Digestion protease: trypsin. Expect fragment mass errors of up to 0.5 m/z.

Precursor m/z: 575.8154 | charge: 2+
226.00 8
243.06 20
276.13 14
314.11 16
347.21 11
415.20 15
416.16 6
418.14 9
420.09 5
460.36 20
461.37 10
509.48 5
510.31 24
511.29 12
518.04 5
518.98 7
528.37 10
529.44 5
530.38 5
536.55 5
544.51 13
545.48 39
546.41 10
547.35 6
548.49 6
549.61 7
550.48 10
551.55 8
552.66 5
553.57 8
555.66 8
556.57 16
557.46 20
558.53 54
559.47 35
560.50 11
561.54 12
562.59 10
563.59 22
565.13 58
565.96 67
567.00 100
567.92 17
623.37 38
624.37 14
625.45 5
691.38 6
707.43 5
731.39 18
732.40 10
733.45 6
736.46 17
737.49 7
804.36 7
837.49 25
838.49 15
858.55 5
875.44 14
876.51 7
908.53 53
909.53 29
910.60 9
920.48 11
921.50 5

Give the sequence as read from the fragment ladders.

The 2+ precursor at m/z 575.8154 corresponds to a neutral mass of 1149.616 Da.

y ions: C-terminus first, starting mass water plus a proton (19.018):
y2 276.13: +257.11 = a gap (could be A + W, or E + K/Q, or R + T, in either order)
y3 347.21: +71.08 = A
y4 460.36: +113.15 = L/I
y5 623.37: +163.01 = Y
y6 736.46: +113.09 = L/I
y7 837.49: +101.03 = T
y8 908.53: +71.04 = A
From: last y ion; to: whole peptide (MH+); difference: 242.09 = a gap (could be E + L/I, or K/Q + N, in either order)

b series, N-terminal residue first, counted from a proton (1.007):
b2 243.06: +242.05 = a gap (could be E + L/I, or K/Q + N, in either order)
b3 314.11: +71.05 = A
b4 415.20: +101.09 = T
b5 528.37: +113.17 = L/I
b6 691.38: +163.01 = Y
b7 804.36: +112.98 = L/I
b8 875.44: +71.08 = A
What is left from the last b ion to MH+ less water: 257.17 = a gap (could be A + W, or E + K/Q, or R + T, in either order)

Partial sequence: [242.05 Da]ATLYLA[257.11 Da]. Leu and Ile weigh the same, so both are written L.

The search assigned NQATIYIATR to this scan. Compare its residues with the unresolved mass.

242.05 Da is NQ, whose residues add up to 242.102.
257.11 Da is TR, whose residues add up to 257.149.
Its calculated mass is 1149.614 Da, and the precursor gives 1149.616.

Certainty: 99%
Labelled peaks:
b2-NH3 226.00
b2 243.06
y2 276.13
b3 314.11
y3 347.21
b4 415.20
y4 460.36
b5-H2O 510.31
y9^2+ 518.98
b5 528.37
parent-H2O^2+ 567.00
y5 623.37
y5 M+1 624.37
b6 691.38
y6 736.46
y6 M+1 737.49
b7 804.36
y7 837.49
y7 M+1 838.49
b8-NH3 858.55
b8 875.44
b8 M+1 876.51
y8 908.53
y8 M+1 909.53